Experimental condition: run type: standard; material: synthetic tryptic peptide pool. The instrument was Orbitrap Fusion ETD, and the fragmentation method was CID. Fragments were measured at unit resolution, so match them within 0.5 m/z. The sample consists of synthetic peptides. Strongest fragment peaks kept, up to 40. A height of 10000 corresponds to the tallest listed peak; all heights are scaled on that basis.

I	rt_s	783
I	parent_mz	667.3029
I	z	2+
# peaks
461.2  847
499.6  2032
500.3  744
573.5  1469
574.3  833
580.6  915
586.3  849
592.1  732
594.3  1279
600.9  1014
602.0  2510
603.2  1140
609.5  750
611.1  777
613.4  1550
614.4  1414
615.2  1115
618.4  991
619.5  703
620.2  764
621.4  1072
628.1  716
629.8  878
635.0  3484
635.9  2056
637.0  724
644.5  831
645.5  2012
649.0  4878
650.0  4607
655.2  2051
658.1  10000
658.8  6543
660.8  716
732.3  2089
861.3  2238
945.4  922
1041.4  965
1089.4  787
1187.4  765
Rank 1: MGFHESQQNQK 0.99
Modifications: none
Formula: C55H84N18O19S
Calculated mass: 1332.5881 Da
Precursor error: +2.4 ppm
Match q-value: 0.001
Residues the ladder does not order: M1-G2, F3-H4, N9-Q10
Peaks accounted for: y5+ 645.5, y6+ 732.3, y7+ 861.3, y9++ 573.5, b8+ 945.4, b10+ 1187.4, b10++ 594.3, y4-NH3+ 500.3, b9-H2O+ 1041.4, b5+ or y10++ 602.0, p-H2O++ 658.1